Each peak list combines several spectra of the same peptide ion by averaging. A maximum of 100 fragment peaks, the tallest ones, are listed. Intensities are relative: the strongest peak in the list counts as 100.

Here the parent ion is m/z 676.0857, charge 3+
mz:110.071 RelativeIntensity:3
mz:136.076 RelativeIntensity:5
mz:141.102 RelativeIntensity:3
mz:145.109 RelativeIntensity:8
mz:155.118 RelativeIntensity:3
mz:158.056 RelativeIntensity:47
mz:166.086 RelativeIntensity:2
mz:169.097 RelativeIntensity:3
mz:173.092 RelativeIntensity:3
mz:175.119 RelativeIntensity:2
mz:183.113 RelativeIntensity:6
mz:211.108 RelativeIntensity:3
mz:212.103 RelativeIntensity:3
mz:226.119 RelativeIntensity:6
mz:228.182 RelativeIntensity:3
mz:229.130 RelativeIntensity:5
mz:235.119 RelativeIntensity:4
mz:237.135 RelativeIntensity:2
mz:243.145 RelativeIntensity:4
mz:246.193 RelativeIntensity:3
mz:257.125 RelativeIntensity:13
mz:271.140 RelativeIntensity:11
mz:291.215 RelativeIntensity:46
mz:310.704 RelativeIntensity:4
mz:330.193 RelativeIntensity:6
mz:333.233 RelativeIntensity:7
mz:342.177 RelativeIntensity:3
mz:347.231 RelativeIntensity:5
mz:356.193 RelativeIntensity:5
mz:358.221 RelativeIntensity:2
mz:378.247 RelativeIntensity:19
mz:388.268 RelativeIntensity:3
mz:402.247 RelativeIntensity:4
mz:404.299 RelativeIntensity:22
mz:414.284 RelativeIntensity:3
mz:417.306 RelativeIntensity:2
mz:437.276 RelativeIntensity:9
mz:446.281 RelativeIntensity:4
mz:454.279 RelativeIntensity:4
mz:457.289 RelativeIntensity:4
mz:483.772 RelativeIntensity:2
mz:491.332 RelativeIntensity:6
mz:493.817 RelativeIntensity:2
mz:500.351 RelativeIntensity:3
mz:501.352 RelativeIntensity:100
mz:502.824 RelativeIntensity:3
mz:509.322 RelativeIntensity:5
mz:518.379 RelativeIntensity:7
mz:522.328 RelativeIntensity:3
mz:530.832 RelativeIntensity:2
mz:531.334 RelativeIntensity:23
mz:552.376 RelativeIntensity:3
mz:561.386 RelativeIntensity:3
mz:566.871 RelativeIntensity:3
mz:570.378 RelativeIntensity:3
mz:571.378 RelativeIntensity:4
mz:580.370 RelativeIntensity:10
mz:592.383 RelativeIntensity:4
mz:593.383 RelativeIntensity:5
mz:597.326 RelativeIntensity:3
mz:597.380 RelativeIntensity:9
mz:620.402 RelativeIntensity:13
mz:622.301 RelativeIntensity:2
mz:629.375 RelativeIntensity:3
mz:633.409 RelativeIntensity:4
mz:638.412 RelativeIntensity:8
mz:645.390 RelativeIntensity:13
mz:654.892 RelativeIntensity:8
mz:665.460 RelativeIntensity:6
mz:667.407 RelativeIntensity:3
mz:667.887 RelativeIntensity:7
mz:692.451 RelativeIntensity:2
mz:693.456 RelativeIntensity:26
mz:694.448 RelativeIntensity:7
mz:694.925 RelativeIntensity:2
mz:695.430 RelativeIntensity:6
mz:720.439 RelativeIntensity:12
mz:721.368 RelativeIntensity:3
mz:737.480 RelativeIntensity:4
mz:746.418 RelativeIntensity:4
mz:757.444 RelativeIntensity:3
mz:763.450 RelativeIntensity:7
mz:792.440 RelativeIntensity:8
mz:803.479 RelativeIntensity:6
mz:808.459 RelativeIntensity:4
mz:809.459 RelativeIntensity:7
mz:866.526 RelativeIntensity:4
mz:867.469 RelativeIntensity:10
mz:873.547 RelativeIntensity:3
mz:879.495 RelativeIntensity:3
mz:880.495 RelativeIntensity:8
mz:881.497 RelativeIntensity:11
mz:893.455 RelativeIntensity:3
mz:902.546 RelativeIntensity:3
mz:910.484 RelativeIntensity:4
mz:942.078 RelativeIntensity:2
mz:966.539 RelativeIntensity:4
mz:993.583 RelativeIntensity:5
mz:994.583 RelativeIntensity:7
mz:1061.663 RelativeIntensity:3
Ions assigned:
y1 +K[iTRAQ4plex]	291.215
y2 +L	404.299
y3 +P	501.352
y4 +H	638.412
y5 +V	737.480
y6 +E	866.526
y11++	667.407
b1 +[iTRAQ4plex]-K[iTRAQ4plex]	417.306
b2 +Y	580.370
b3 +I	693.456
b3++	347.231
b5++ +PT	446.281
b6++ +L	502.824
b7 +G	1061.663
b7++	531.334
b9++ +VE	645.390
b10++ +V	694.925
b11++ +H	763.450
y4-H2O	620.402
b5-H2O	873.547
b5-H2O++	437.276
b6-H2O++	493.817
b7-H2O++	522.328
a2	552.376
a3	665.460
HP internal	235.119
VH internal	237.135
PTLGVE internal	597.326
imm(H)	110.071
imm(Y)	136.076
whole tag	145.109
b3 iso1	694.448
ID: [iTRAQ4plex]-K[iTRAQ4plex]YIPTLGVEVHPLK[iTRAQ4plex]
Match confidence: 99%
Elemental formula: C88[13C]9H160N21[15N]3O22

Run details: The origin of the sample is Plasmodium falciparum. Note that fragmentation was by HCD.